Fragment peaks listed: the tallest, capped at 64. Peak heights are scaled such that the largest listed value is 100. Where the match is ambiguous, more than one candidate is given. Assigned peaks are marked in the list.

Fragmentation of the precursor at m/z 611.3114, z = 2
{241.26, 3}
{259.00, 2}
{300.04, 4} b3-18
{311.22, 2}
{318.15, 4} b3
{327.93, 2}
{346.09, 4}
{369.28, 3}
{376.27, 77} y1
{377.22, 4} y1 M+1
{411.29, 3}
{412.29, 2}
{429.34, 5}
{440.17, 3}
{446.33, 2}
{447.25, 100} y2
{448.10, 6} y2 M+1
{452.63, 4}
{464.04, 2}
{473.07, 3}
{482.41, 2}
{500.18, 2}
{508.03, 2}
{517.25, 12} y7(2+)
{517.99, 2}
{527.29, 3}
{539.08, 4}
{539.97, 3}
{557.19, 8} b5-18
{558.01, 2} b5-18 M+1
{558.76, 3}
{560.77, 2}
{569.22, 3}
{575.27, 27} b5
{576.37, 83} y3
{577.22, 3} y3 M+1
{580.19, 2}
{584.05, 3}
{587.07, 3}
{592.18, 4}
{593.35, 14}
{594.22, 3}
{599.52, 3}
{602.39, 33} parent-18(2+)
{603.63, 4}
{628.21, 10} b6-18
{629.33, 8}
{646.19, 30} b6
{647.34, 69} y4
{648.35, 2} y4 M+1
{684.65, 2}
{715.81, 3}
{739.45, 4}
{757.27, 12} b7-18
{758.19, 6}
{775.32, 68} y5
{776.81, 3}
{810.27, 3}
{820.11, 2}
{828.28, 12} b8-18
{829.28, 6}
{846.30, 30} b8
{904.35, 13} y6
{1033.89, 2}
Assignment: TSEEQAEAK[+229.1629] (secure)
Modified residues: a TMT 6/10/11-plex tag on K9
Elemental formula: C47[13C]4H85N12[15N]O21
Precursor mass error: -0.4 ppm
Explained intensity: 81%
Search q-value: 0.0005
Observed mass: 1220.608 Da
Order taken from the database: T1-S2

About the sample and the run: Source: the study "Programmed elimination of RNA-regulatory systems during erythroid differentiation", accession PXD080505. The study covers Homo sapiens and Mus musculus. Conditions of this sample: material: sorted blood reticulocytes; method: TMT multiplexed, SPS-MS3 with FAIMS; fraction: BPRP fraction 03. Proteins were proteolysed with trypsin. Ions fragmented via CID. Fragment masses are of low resolution, good to about 0.5 m/z.